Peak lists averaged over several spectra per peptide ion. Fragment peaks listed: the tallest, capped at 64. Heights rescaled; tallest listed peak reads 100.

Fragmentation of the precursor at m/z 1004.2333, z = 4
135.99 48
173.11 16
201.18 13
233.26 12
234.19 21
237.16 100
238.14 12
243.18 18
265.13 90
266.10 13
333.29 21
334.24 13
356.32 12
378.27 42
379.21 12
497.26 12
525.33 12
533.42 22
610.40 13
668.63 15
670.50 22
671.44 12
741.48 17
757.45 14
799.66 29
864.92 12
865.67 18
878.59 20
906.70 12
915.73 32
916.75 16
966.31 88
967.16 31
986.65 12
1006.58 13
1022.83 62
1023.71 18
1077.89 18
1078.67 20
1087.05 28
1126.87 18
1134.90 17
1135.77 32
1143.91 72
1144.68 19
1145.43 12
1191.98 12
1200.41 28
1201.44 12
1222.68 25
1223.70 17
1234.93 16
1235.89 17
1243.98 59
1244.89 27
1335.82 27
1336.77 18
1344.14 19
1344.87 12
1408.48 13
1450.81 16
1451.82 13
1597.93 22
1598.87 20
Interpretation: TYLFSYSSSYESLSLNQLTTMFDLSEQHAHSIVSK
ID confidence: very high, 99%
Matched intensity: 71%
Cleavages seen: 21 of 34
Order taken from the database: T1-Y2, S5-Y10, S12-L13, S14-Q17, T20-M21, S31-I32, S34-K35
Peak identities: 135.99 is imm. Y, 234.19 is y2, 237.16 is a2, 265.13 is b2, 333.29 is y3, 378.27 is b3, 379.21 is b3 M+1, 525.33 is b4, 533.42 is y5, 668.63 is y12^2, 670.50 is y6, 671.44 is y6 M+1, 741.48 is y7, 757.45 is b6-H2O, 799.66 is y14^2, 864.92 is y15^2 or b15^2, 878.59 is y8, 915.73 is y16^2, 966.31 is y17^2, 1006.58 is y9, 1022.83 is y18^2, 1135.77 is y10, 1143.91 is y20^2 or b20^2, 1200.41 is y21^2 or b21-H2O^2, 1222.68 is y11, 1223.70 is y11 M+1, 1234.93 is y22-H2O^2, 1243.98 is y22^2, 1335.82 is y12, 1336.77 is y12 M+1, 1344.14 is y24^2, 1408.48 is y25^2, 1450.81 is y13, 1451.82 is y13 M+1, 1597.93 is y14, 1598.87 is y14 M+1

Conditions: The sample was sourced from Zea mays. Fragmented using HCD. Fragments were measured at unit resolution, so match them within 0.5 m/z.